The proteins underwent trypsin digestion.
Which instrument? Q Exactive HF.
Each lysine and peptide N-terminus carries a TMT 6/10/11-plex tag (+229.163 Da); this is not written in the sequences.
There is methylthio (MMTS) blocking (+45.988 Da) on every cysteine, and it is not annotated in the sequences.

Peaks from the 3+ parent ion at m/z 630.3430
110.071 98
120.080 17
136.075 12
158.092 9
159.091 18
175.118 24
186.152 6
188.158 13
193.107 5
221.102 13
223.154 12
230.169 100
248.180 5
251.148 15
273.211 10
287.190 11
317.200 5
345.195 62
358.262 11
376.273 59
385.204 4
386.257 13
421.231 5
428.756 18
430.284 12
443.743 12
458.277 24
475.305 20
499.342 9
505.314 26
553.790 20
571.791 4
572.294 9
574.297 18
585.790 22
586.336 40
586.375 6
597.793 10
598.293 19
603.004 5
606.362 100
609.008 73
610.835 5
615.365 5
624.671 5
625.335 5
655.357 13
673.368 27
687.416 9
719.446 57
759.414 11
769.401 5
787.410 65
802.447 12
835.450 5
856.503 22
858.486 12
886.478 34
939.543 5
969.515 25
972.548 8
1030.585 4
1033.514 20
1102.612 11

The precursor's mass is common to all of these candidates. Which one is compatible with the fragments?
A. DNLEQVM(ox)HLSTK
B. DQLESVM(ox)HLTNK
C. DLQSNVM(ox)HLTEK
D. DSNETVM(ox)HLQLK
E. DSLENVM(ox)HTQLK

Answer C: DLQSNVM(ox)HLTEK. Matched b and y ions: 2 for A, 3 for B, 15 for C, 2 for D and 2 for E.

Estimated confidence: 99%
Matched peaks: 376.273 [y1] | 505.314 [y2] | 606.362 [y3] | 719.446 [y4] | 856.503 [y5] | 428.756 [y5^2] | 1102.612 [y7] | 345.195 [b1] | 458.277 [b2] | 586.336 [b3] | 673.368 [b4] | 787.410 [b5] | 886.478 [b6] | 1033.514 [b7] | 585.790 [b8^2] | 358.262 [y1-18] | 939.543 [y6-64] | 655.357 [b4-18] | 769.401 [b5-18] | 969.515 [b7-64] | 317.200 [a1] | 430.284 [a2] | 759.414 [a5] | 858.486 [a6] | 609.008 [parent-64^3] | 624.671 [parent-17^3] | 223.154 [internal-HL-28] | 251.148 [internal-HL] | 110.071 [imm(H)] | 230.169 [tag ion]